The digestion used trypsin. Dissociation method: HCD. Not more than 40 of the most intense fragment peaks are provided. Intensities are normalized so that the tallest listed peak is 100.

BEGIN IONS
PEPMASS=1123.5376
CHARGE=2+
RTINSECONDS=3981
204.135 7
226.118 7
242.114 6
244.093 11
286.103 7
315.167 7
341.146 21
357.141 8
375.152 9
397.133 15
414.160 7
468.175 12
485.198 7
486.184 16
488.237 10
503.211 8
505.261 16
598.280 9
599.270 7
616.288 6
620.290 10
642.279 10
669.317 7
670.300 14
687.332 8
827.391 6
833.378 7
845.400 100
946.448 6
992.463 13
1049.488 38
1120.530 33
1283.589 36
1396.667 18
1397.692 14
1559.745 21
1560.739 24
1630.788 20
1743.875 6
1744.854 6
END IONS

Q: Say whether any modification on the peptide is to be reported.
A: No modifications to list.

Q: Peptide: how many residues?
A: A total of 21 residues.

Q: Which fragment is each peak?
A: {"y2+": 204.135, "int(PQ)": 226.118, "b2+": 244.093, "y3-H2O+": 315.167, "int(PQD)": 341.146, "int(DSTA)": 375.152, "b4-H2O+": 414.160, "b5-H2O+": 485.198, "b5-NH3+": 486.184, "y5-NH3+": 488.237, "b5+": 503.211, "y5+": 505.261, "b6-H2O+": 598.280, "b6-NH3+": 599.270, "b6+": 616.288, "y6+": 620.290, "b7-H2O+": 669.317, "b7-NH3+": 670.300, "b7+": 687.332, "y8-H2O+": 827.391, "b8-NH3+": 833.378, "y8+": 845.400, "b9-NH3+": 946.448, "y9+": 992.463, "y10+": 1049.488, "y11+": 1120.530, "y12+": 1283.589, "y13+": 1396.667, "y14+": 1559.745, "y14+ isotope": 1560.739, "y15+": 1630.788, "y16+": 1743.875}

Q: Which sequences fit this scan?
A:
1. QDSTALAYLYAGFPQDTAEGK (99%)

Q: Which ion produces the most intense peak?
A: Identity of m/z 845.400: y8+ - the last 8 residues (PQDTAEGK), charge 1+.

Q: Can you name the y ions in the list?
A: y2, y5, y6, y8, y9, y10, y11, y12, y13, y14, y15 and y16.

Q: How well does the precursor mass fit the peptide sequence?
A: With a calculated m/z of 1123.5342, the error comes to +3.0 ppm.

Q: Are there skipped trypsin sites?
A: Missed sites: 0.